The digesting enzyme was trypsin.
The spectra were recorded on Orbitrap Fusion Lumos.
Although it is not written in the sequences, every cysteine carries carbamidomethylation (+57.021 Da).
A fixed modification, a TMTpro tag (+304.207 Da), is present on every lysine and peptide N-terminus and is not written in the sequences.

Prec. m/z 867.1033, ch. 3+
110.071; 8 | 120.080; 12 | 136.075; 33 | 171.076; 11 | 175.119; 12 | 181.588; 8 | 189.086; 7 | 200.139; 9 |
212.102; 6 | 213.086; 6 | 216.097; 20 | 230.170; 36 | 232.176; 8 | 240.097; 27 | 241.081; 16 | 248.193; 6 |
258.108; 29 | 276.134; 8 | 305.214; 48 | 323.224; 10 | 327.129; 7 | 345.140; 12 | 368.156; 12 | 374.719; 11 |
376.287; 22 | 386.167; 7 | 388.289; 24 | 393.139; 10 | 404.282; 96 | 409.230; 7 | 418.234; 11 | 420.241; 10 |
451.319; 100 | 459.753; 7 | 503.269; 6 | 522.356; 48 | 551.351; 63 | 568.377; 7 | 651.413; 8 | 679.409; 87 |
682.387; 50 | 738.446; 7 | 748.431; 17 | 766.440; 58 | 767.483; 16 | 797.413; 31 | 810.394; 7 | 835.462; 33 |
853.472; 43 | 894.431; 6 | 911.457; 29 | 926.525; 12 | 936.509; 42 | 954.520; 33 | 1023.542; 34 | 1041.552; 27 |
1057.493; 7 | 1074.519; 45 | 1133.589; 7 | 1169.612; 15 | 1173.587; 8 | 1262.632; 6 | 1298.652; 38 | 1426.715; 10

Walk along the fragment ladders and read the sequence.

The precursor sits at m/z 867.1033 with charge 3+, so the neutral mass is 2598.288 Da.

y ions in order from the C-terminus, measured from water plus a proton (19.018):
y1 451.319: +432.301 = K(+304.21)
y2 522.356: +71.037 = A
y3 682.387: +160.031 = C(+57.02)
y4 797.413: +115.026 = D
y5 911.457: +114.044 = N
y6 1074.519: +163.062 = Y
y7 1173.587: +99.068 = V
The whole peptide (MH+) lies 1425.71 above the last y ion, matching an open gap

b ions read from the N-terminal end; the starting point is a proton (1.007):
b1 404.282: +403.275 = V with the terminal +304.21
b2 551.351: +147.069 = F
b3 679.409: +128.058 = Q
b4 766.440: +87.031 = S
b5 853.472: +87.032 = S
b6 954.520: +101.048 = T
b7 1041.552: +87.032 = S
b8 1169.612: +128.060 = Q
b9 1298.652: +129.040 = E
b10 1426.715: +128.063 = Q

Peptide matched to the spectrum: VFQSSTSQEQVYNDCAK, computed mass 2598.288 Da.

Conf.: 99%
Assigned peaks: 451.319 = y1; 404.282 = b1; 679.409 = b3; 551.351 = b2; 766.440 = b4; 682.387 = y3; 522.356 = y2; 305.214 = tag ion; 1074.519 = y6; 853.472 = b5; 936.509 = b6-H2O; 1298.652 = b9; 1023.542 = b7-H2O; 954.520 = b6; 136.075 = Imm-Y; 835.462 = b5-H2O; 797.413 = y4; 911.457 = y5; 258.108 = internal QE; 1041.552 = b7; 240.097 = internal QE-H2O; 376.287 = a1; 216.097 = internal QS; 748.431 = b4-H2O; 1169.612 = b8; 120.080 = Imm-F; 926.525 = a6; 368.156 = internal QEQ-H2O; 345.140 = internal SQE; 171.076 = internal ST-H2O; 393.139 = internal YND; 1426.715 = b10; 276.134 = internal FQ; 651.413 = a3; 1173.587 = y7; 386.167 = internal QEQ; 327.129 = internal SQE-H2O; 738.446 = a4; 189.086 = internal ST; 1057.493 = y6-NH3; 894.431 = y5-NH3